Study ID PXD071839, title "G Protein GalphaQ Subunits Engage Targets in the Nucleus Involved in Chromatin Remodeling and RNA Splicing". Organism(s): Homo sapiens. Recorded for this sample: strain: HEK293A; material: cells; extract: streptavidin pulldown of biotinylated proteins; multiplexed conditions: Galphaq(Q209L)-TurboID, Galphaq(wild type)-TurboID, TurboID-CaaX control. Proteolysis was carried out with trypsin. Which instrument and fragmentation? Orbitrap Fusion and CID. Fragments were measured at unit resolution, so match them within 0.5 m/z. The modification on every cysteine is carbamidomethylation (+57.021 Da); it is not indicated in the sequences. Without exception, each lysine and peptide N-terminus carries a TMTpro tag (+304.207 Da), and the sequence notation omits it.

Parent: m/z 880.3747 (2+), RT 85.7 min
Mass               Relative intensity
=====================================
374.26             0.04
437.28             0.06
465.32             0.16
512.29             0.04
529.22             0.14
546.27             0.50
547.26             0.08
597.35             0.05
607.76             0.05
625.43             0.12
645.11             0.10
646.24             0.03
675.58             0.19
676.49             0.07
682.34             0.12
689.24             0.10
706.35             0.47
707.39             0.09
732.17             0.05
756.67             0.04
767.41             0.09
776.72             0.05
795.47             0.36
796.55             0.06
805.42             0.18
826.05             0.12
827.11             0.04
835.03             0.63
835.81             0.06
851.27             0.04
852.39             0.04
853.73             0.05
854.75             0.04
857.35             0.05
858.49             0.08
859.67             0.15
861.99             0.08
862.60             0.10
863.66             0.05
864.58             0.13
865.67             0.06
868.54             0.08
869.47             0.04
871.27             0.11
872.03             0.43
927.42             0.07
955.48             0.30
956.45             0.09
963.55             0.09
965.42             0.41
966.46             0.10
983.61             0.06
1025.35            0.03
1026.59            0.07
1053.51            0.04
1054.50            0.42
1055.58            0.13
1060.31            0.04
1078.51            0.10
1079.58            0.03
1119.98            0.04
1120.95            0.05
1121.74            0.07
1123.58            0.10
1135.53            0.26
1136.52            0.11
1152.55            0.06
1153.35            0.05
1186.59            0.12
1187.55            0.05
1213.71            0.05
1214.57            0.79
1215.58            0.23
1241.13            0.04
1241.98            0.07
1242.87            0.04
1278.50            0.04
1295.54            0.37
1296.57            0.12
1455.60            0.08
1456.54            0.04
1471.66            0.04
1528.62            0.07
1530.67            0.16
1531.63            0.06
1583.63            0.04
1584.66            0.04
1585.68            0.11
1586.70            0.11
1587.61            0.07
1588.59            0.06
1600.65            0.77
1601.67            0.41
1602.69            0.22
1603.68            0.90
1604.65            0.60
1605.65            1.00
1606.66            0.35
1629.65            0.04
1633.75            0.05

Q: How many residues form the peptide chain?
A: 11 residues.

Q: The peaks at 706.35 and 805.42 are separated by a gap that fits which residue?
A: Gap of 99.07 observed, consistent with residue mass 99.07 for valine (V).

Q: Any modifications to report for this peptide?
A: Nope.

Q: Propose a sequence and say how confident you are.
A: CCGLCVCPCNR (99%)

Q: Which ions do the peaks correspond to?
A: 546.27 [y4], 706.35 [y5], 805.42 [y6], 965.42 [y7], 1078.51 [y8], 1135.53 [y9], 1295.54 [y10], 465.32 [b1], 625.43 [b2], 682.34 [b3], 795.47 [b4], 955.48 [b5], 1054.50 [b6], 1214.57 [b7], 1471.66 [b9], 1585.68 [b10], 529.22 [y4-NH3], 689.24 [y5-NH3], 1278.50 [y10-NH3], 437.28 [a1], 597.35 [a2], 767.41 [a4], 927.42 [a5], 1026.59 [a6], 1186.59 [a7], 871.27 [parent-H2O++], 547.26 [y4 13C], 707.39 [y5 13C], 796.55 [b4 13C], 956.45 [b5 13C], 966.46 [y7 13C], 1055.58 [b6 13C], 1079.58 [y8 13C], 1136.52 [y9 13C], 1215.58 [b7 13C], 1296.57 [y10 13C], 1586.70 [b10 13C]

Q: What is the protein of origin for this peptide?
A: Synaptosomal-associated protein 23 (SNAP23, O00161), residues 79 to 89.

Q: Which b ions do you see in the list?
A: b1, b2, b3, b4, b5, b6, b7, b9 and b10.

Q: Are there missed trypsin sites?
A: Zero.